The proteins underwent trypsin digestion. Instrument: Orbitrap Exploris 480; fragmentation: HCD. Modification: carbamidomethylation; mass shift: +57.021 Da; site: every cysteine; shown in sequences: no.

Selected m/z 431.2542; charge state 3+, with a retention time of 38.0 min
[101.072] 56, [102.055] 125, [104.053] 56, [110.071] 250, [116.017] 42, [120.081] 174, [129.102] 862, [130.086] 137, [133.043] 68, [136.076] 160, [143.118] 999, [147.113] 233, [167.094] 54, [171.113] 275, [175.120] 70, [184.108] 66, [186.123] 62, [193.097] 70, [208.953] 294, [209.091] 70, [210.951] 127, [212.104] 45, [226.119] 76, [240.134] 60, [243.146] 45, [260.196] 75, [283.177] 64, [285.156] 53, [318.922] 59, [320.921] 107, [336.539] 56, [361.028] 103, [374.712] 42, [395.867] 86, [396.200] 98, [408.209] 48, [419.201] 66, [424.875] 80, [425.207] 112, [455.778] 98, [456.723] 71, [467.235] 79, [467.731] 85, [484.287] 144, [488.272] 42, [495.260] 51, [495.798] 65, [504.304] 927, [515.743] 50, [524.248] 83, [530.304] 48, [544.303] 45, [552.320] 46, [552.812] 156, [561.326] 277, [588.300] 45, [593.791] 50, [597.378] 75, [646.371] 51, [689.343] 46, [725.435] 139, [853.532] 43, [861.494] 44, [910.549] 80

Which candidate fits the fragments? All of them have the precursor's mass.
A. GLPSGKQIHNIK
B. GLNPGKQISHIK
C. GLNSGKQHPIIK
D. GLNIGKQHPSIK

Final answer: B, GLNPGKQISHIK. b and y ions matched in the spectrum: 4 for A, 12 for B, 6 for C and 6 for D.

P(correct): 99%
Fragment ions:
y_1	147.113
y_2	260.196
y_4	484.287
y_5	597.378
y_6	725.435
y_7	853.532
y_8	910.549
y_8²⁺	455.778
y_9²⁺	504.304
y_9³⁺	336.539
y_10²⁺	561.326
b_2	171.113
b_3	285.156
y_1-H2O	129.102
y_1-NH3	130.086
y_10-H2O²⁺	552.320
y_10-NH3²⁺	552.812
a_2	143.118
int(NP-CO)	184.108
int(GK)	186.123
int(NP)	212.104
int(PGK)	283.177
immonium Q	101.072
immonium H	110.071